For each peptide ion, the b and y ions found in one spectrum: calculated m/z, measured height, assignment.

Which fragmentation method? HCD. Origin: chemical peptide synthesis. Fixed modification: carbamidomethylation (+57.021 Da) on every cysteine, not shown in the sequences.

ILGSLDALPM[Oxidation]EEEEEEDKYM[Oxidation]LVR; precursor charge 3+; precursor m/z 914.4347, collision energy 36
pic 175.119 intensité 538 (y1)
pic 227.175 intensité 999 (b2)
pic 274.187 intensité 189 (y2)
pic 284.197 intensité 343 (b3)
pic 371.229 intensité 235 (b4)
pic 387.271 intensité 251 (y3)
pic 413.236 intensité 185 (y6^2+)
pic 534.307 intensité 177 (y4)
pic 599.340 intensité 43 (b6)
pic 664.314 intensité 37 (y10^2+)
pic 670.377 intensité 110 (b7)
pic 728.835 intensité 38 (y11^2+)
pic 793.356 intensité 67 (y12^2+)
pic 825.465 intensité 403 (y6)
pic 857.877 intensité 122 (y13^2+)
pic 931.395 intensité 65 (y14^2+)
pic 940.492 intensité 220 (y7)
pic 979.922 intensité 439 (y15^2+)
pic 1036.464 intensité 59 (y16^2+)
pic 1069.535 intensité 197 (y8)
pic 1198.577 intensité 256 (y9)
pic 1327.620 intensité 205 (y10)
pic 1456.662 intensité 185 (y11)
pic 1585.705 intensité 140 (y12)
pic 1714.748 intensité 86 (y13)
pic 1958.836 intensité 57 (y15)

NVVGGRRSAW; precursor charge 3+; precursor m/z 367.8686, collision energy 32
pic 205.097 intensité 102 (y1)
pic 214.119 intensité 34 (b2)
pic 276.134 intensité 16 (y2)
pic 366.699 intensité 46 (y6^2+)
pic 370.220 intensité 9 (b7^2+)
pic 395.209 intensité 999 (y7^2+)
pic 427.230 intensité 10 (b5)
pic 444.744 intensité 869 (y8^2+)
pic 494.278 intensité 118 (y9^2+)
pic 519.267 intensité 19 (y4)
pic 789.411 intensité 14 (y7)

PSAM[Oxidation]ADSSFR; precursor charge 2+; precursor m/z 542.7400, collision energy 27
pic 175.119 intensité 265 (y1)
pic 185.092 intensité 715 (b2)
pic 256.129 intensité 431 (b3)
pic 403.165 intensité 345 (b4)
pic 415.179 intensité 198 (y7^2+)
pic 450.698 intensité 339 (y8^2+)
pic 474.202 intensité 166 (b5)
pic 494.214 intensité 214 (y9^2+)
pic 496.251 intensité 665 (y4)
pic 589.229 intensité 251 (b6)
pic 611.278 intensité 524 (y5)
pic 682.315 intensité 790 (y6)
pic 829.351 intensité 470 (y7)
pic 900.388 intensité 924 (y8)
pic 987.420 intensité 999 (y9)

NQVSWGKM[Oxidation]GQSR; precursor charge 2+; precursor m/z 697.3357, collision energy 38
pic 175.119 intensité 190 (y1)
pic 243.109 intensité 999 (b2)
pic 262.151 intensité 26 (y2)
pic 342.177 intensité 259 (b3)
pic 390.195 intensité 35 (y7^2+)
pic 429.209 intensité 105 (b4)
pic 447.231 intensité 192 (y4)
pic 483.235 intensité 84 (y8^2+)
pic 526.751 intensité 82 (y9^2+)
pic 576.285 intensité 27 (y10^2+)
pic 594.266 intensité 111 (y5)
pic 722.361 intensité 44 (y6)
pic 779.383 intensité 237 (y7)
pic 965.462 intensité 106 (y8)
pic 1052.494 intensité 312 (y9)
pic 1151.563 intensité 47 (y10)